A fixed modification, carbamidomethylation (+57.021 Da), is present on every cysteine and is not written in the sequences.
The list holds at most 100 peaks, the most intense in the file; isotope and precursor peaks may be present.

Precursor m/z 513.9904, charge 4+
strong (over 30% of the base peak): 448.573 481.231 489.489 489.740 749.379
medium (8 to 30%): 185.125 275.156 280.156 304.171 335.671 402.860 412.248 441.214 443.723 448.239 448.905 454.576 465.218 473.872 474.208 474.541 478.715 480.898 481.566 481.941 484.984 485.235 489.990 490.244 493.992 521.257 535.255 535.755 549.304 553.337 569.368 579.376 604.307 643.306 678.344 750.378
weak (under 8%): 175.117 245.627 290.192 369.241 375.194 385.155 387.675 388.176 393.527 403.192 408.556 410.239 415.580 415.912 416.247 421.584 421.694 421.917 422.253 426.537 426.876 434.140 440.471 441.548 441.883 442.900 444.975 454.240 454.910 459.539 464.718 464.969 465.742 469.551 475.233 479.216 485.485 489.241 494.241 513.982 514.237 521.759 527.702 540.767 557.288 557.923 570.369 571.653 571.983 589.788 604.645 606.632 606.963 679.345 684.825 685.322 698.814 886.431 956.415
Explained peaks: 185.125 y1, 412.248 y3, 549.304 y4, 275.156 y4²⁺, 678.344 y5, 749.379 y6, 375.194 y6²⁺, 886.431 y7, 443.723 y7²⁺, 557.288 y9²⁺, 643.306 y11²⁺, 304.171 b2, 245.627 b3²⁺, 527.702 b8²⁺, 684.825 y12-H3PO4²⁺, 335.671 b5-H3PO4²⁺, 421.694 b7-H3PO4²⁺, 956.415 b8-H3PO4, 478.715 b8-H3PO4²⁺, 535.255 b9-H3PO4²⁺, 489.489 parent-H3PO4⁴⁺, 513.982 parent⁴⁺, 479.216 b8-H3PO4²⁺ isotope, 489.740 parent-H3PO4⁴⁺ isotope, 489.990 parent-H3PO4⁴⁺ 2nd isotope, 490.244 parent-H3PO4⁴⁺ 3rd isotope, 514.237 parent⁴⁺ isotope, 535.755 b9-H3PO4²⁺ isotope, 679.345 y5 isotope, 685.322 y12-H3PO4²⁺ isotope, 750.378 y6 isotope
ID: HR(+10.01)WPT(+79.97)GDNIHAEHQVR(+10.01) 0.99
Molecular formula: C72[13C]12H126N23[15N]8O27P
Theoretical neutral mass: 2051.9342 Da
Precursor mass error: -0.9 ppm
Intensity explained: 45%
Protein match: Pumilio homolog 1 (PUM1, Q14671)
Taxon: Homo sapiens

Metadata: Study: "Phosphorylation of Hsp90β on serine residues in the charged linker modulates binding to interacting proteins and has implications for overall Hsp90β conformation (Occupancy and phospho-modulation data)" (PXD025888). The sample was obtained from Homo sapiens. Mass spectrometer used: Orbitrap Fusion.